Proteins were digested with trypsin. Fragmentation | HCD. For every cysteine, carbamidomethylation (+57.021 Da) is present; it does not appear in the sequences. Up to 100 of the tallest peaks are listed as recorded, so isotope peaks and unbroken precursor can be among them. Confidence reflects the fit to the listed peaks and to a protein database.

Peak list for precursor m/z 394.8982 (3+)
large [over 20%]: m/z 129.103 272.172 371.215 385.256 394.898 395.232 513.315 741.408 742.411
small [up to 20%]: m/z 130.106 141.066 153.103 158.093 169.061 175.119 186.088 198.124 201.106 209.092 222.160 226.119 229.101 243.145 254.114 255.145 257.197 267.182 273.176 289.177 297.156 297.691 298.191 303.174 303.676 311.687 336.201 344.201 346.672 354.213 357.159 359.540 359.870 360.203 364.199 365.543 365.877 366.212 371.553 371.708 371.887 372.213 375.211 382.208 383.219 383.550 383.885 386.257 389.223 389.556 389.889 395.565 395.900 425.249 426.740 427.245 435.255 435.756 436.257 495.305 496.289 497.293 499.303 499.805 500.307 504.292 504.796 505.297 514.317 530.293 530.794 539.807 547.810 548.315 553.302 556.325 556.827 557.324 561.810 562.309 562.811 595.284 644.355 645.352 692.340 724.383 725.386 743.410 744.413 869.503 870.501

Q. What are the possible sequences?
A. ANKKPMQLPR
Probability: 0.99
Alternatives: none

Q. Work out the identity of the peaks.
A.
ion	m/z
a2	158.093
b2-NH3	169.061
y1	175.119
b2	186.088
int PM-CO	201.106
int PM	229.101
int NK	243.145
y2-NH3	255.145
int KK	257.197
y2	272.172
y2 isotope	273.176
b3-NH3	297.156
int PMQ	357.159
y3	385.256
y3 isotope	386.257
p-NH3+++	389.223
p-NH3+++ isotope	389.556
p-NH3+++ 2nd isotope	389.889
p+++	394.898
p+++ isotope	395.232
p+++ 2nd isotope	395.565
p+++ 3rd isotope	395.900
b4-NH3	425.249
y7-NH3++	426.740
y7-NH3++ isotope	427.245
y7++	435.255
y7++ isotope	435.756
y7++ 2nd isotope	436.257
y4-H2O	495.305
y4-NH3	496.289
y4-NH3 isotope	497.293
y8++	499.303
y8++ isotope	499.805
y8++ 2nd isotope	500.307
y4	513.315
y4 isotope	514.317
y9-NH3++	547.810
y9-NH3++ isotope	548.315
y9++	556.325
y9++ isotope	556.827
y9++ 2nd isotope	557.324
y5	644.355
y6-NH3	724.383
y6-NH3 isotope	725.386
y6	741.408
y6 isotope	742.411
y6 2nd isotope	743.410
y6 3rd isotope	744.413
y7	869.503
y7 isotope	870.501

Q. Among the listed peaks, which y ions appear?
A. y1, y2, y3, y4, y5, y6, y7, y8 and y9.

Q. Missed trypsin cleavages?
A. 1, C-terminal to K3.